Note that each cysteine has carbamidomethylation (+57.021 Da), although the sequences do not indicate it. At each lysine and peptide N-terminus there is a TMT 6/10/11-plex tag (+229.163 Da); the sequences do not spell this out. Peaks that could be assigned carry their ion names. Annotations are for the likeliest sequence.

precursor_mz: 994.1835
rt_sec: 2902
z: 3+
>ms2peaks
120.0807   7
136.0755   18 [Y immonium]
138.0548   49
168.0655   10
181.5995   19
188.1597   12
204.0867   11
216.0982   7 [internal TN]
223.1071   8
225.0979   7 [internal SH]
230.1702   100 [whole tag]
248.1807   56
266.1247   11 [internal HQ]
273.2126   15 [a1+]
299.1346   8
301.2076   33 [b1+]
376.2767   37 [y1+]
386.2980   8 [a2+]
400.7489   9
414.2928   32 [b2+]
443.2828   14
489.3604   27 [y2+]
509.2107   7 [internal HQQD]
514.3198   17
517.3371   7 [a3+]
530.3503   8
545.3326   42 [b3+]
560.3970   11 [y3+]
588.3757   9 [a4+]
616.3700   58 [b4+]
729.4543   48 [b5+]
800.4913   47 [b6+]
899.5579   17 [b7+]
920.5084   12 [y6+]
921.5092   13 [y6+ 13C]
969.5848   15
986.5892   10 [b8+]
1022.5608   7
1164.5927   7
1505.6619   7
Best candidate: ALMALAVSYTNTSHQQDACEALK (confidence 99%)
Molecular formula: C122[13C]8H212N32[15N]2O41S2; Theoretical neutral mass: 2979.5200 Da; Precursor mass error: +2.9 ppm; Backbone bonds with an ion: 12 of 22; Protein: PEX5-related protein (Pex5l, Q925N3); Location: 372-394; Measured neutral mass: 2979.529 Da

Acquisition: The sample was prepared from Rattus norvegicus. Conditions of this sample: material: whole brain. Proteins were proteolysed with trypsin. Tandem mass spectra were obtained on Orbitrap Fusion by means of HCD fragmentation.